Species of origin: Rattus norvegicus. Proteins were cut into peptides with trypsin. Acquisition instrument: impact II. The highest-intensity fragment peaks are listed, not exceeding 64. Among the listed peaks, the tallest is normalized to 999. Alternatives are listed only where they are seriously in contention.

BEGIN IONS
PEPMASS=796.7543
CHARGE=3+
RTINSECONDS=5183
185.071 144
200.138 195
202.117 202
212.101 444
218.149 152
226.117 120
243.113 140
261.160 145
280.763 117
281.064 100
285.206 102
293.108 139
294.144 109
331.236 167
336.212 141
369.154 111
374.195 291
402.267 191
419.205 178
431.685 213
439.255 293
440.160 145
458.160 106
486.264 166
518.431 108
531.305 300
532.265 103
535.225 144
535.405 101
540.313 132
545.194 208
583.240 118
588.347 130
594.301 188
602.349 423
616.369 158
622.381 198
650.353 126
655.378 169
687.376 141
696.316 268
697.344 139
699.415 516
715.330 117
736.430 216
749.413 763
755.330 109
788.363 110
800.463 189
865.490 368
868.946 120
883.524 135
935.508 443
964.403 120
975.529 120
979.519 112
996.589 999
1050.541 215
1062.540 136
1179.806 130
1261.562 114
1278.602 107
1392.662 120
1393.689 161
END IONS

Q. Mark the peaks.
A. y2 +AK 218.149; y3 +I 331.236; y4 +A 402.267; y5 +E 531.305; y6 +A 602.349; y7 +F 749.413; y9 +SV 935.508; y10 +D 1050.541; y13 +PNM 1392.662; b2 +IF 261.160; b6 699.415; b9 +PSL 996.589; y2-H2O 200.138; y12-NH3 1278.602; b4-NH3 486.264; b8-H2O 865.490; internal-PN 212.101

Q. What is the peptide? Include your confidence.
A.
#1 IFNKPVPSLPNMDSVFAEAIAK [near certain, 99%]

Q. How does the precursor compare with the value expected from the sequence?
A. The calculated value is m/z 796.7592, and the resulting error is -6.2 ppm.

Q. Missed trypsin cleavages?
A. No.

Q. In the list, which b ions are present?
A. b2, b6 and b9.

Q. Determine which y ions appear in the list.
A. y2, y3, y4, y5, y6, y7, y9, y10 and y13.